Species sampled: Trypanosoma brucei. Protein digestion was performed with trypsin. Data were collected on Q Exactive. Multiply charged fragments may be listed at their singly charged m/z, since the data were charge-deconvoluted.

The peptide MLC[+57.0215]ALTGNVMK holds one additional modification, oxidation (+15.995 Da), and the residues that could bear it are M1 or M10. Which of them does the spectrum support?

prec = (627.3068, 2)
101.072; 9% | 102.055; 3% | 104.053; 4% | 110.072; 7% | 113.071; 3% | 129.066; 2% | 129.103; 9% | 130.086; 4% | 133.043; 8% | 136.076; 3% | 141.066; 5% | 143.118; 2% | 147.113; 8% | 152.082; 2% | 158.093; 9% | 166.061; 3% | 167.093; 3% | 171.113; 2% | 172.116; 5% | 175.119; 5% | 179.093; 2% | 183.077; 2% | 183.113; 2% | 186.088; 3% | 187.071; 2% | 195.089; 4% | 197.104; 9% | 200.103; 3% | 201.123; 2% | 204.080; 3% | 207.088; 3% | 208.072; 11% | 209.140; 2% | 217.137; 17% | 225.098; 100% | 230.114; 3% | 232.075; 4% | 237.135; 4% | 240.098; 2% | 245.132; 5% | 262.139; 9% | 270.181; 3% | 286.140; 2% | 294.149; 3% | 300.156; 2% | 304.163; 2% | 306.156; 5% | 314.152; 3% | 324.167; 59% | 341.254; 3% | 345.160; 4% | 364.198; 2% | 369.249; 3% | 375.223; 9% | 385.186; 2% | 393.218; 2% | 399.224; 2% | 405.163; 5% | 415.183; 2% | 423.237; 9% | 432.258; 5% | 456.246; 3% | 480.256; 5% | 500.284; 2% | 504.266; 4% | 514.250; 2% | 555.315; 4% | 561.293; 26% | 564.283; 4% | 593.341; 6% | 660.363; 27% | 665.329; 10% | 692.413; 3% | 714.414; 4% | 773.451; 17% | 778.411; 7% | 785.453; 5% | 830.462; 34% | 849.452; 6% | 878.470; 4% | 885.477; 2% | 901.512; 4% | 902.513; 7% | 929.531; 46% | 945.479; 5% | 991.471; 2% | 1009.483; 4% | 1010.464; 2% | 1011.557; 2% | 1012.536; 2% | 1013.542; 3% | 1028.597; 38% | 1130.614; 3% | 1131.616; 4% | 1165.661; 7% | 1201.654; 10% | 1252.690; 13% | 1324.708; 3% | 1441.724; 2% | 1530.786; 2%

The peptide is MLC[+57.0215]ALTGNVM[+15.9949]K; the site is M10. A fit to y(6) at 665.329, y(7) at 778.411 and y(8) at 849.452 is obtained with M10 and not with M1.

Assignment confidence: confident, 99%
Explained peaks: {"147.11": "y(1)", "294.15": "y(2)", "393.22": "y(3)", "564.28": "y(5)", "665.33": "y(6)", "778.41": "y(7)", "849.45": "y(8)", "1009.48": "y(9)", "245.13": "b(2)", "405.16": "b(3)", "129.10": "y(1)-H2O", "130.09": "y(1)-NH3", "500.28": "y(5)-CH4SO", "324.17": "y(6)-H2O^2+", "714.41": "y(7)-CH4SO", "785.45": "y(8)-CH4SO", "945.48": "y(9)-CH4SO", "991.47": "y(9)-H2O", "217.14": "a(2)", "104.05": "immonium M", "133.04": "immonium C(cam)"}